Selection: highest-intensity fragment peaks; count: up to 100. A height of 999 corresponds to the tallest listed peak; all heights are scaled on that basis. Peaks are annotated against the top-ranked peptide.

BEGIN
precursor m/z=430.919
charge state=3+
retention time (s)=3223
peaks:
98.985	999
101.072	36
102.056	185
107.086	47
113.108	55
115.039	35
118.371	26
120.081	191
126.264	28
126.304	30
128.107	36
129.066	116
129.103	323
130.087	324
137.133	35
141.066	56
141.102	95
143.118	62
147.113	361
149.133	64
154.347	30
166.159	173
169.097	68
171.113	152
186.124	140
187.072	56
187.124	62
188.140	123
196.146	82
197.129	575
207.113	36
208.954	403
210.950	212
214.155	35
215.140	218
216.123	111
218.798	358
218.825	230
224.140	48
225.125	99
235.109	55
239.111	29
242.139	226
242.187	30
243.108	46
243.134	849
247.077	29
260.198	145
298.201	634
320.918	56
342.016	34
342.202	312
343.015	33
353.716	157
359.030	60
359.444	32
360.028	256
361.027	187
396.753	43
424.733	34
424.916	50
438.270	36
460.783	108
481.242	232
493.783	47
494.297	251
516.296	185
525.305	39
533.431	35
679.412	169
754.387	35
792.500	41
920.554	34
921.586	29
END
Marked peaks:
147.113: y(1)
260.198: y(2)
494.297: y(4)
679.412: y(5)
792.500: y(6)
396.753: y(6)^2
920.554: y(8)
460.783: y(8)^2
525.305: y(9)^2
129.103: y(1)-H2O
130.087: y(1)-NH3
242.187: y(2)-H2O
516.296: y(9)-H2O^2
224.140: b(2)-H2O
225.125: b(2)-NH3
481.242: b(5)-H2O
101.072: a(1)
214.155: a(2)
424.916: precursor-H2O^3
102.056: immonium E
120.081: immonium F
Shortlist:
1. QLEGALK[Carbamidomethyl]SFLK	strong, 90%
Calculated monoisotopic mass: 1289.7343 Da | Neutral mass: 1289.735 Da

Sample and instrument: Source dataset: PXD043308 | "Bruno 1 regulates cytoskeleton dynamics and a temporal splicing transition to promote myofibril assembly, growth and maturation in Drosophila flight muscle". Source organism: Drosophila melanogaster. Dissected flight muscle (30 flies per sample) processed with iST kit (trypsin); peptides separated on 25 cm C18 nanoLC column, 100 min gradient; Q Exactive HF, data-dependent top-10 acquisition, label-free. The sample: material: flight muscle. Proteins were cut into peptides with trypsin. MS/MS on Q Exactive HF, fragmentation by HCD.